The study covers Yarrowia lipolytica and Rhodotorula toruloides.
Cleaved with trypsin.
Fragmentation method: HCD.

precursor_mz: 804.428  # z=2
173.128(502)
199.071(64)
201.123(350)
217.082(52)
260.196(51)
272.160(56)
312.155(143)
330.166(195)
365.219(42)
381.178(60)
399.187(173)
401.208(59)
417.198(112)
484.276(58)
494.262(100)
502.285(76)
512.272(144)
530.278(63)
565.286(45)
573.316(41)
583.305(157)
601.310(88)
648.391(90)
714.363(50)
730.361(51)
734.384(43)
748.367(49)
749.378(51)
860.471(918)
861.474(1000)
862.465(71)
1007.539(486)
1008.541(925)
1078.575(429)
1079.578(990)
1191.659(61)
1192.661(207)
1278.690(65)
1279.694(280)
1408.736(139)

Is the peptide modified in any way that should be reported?
No reportable modification.

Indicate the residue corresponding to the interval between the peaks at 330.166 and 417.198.
Subtraction gives 87.032, which matches the residue mass of serine (S) (87.032).

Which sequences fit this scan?
SLESLAFPDSSTILK
Confidence: very strong, 99%

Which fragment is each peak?
173.128 a2, 199.071 internal ES-H2O, 201.123 b2, 217.082 internal ES, 260.196 y2, 272.160 internal SLA, 312.155 b3-H2O, 330.166 b3, 399.187 b4-H2O, 417.198 b4, 502.285 a5, 512.272 b5-H2O, 530.278 b5, 583.305 b6-H2O, 648.391 y6, 860.471 y8, 861.474 y8 13C, 1007.539 y9, 1078.575 y10, 1191.659 y11, 1278.690 y12

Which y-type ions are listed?
y2, y6, y8, y9, y10, y11 and y12.

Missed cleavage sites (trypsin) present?
Missed sites: 0.